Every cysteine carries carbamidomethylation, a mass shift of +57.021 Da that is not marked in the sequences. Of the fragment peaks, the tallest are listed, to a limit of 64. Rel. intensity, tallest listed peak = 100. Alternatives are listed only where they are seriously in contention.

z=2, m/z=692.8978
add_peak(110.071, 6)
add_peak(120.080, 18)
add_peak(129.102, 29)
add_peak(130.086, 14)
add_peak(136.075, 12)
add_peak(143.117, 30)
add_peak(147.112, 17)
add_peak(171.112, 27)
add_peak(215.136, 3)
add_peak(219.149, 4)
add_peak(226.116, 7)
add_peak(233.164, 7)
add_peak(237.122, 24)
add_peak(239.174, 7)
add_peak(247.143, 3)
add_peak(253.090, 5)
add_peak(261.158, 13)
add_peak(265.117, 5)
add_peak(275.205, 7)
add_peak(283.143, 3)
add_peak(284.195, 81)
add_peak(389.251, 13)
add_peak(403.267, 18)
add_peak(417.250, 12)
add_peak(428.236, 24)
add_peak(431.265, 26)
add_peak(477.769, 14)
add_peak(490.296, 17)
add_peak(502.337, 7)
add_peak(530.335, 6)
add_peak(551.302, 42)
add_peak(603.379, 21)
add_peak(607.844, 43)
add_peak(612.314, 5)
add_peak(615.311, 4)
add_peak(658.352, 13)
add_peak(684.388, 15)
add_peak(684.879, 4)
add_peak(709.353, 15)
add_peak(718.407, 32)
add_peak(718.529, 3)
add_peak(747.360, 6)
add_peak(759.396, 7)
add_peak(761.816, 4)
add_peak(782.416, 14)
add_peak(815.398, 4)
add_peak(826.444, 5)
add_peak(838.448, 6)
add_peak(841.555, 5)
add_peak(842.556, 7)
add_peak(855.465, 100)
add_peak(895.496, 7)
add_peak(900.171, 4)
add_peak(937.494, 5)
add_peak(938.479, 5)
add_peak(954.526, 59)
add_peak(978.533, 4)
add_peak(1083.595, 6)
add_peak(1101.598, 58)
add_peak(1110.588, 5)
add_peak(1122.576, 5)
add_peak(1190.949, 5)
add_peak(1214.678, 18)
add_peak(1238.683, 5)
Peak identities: 147.11 = y1, 275.21 = y2, 389.25 = y3, 490.30 = y4, 603.38 = y5, 718.41 = y6, 855.47 = y7, 428.24 = y7++, 954.53 = y8, 477.77 = y8++, 1101.60 = y9, 551.30 = y9++, 1214.68 = y10, 607.84 = y10++, 171.11 = b2, 284.20 = b3, 431.27 = b4, 530.34 = b5, 782.42 = b7, 895.50 = b8, 1110.59 = b10, 1238.68 = b11, 129.10 = y1-H2O, 130.09 = y1-NH3, 937.49 = y8-NH3, 1083.60 = y9-H2O, 978.53 = b9-H2O, 143.12 = a2, 403.27 = a4, 502.34 = a5, 684.39 = parent-NH3++, 215.14 = int(LT), 219.15 = int(FV-CO), 233.16 = int(IF-CO), 247.14 = int(FV), 253.09 = int(HD), 261.16 = int(IF), 110.07 = Imm-H, 120.08 = Imm-F
Rank 1: GIIFVHDLTNKK 99%
Modifications: none | Elemental formula: C64H105N17O17 | Calculated monoisotopic mass: 1383.7874 Da | Organism: Homo sapiens | Observed mass: 1383.781 Da | Stretches of unproven order: G1-I2

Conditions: The analysed material came from Homo sapiens. Fragmentation: HCD.